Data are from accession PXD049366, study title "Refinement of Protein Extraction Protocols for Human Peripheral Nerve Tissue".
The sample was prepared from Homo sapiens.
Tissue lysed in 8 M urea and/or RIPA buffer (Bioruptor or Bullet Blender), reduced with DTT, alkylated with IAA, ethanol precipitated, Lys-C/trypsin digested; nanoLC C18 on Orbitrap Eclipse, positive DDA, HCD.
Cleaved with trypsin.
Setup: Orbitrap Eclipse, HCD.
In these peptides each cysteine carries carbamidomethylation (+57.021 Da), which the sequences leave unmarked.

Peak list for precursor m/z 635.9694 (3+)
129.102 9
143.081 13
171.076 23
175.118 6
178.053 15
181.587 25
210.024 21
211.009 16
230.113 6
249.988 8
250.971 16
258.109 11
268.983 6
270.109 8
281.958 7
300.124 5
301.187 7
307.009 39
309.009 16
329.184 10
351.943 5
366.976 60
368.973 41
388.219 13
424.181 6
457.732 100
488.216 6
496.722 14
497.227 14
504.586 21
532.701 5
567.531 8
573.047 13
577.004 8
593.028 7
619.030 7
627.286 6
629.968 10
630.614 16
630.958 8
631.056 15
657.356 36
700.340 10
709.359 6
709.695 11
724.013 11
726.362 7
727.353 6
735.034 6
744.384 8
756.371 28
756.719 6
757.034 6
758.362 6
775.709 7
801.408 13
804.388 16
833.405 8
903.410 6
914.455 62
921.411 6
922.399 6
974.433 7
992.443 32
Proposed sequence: DGPPGPAGNTGAP(+15.99)GSP(+15.99)GVSGPK [40%]; anything else [60%]
Annotated peaks: 129.10 is y1-H2O | 230.11 is TGA internal | 258.11 is P(+15.99)GS internal | 270.11 is b3 | 301.19 is y3 | 329.18 is y7++ | 388.22 is y4 | 424.18 is b5 | 457.73 is y10++ | 629.97 is p-H2O+++ | 657.36 is y7 | 727.35 is y8-NH3 | 744.38 is y8 | 801.41 is y9 | 914.46 is y10 | 921.41 is b11 | 974.43 is b12-H2O | 992.44 is b12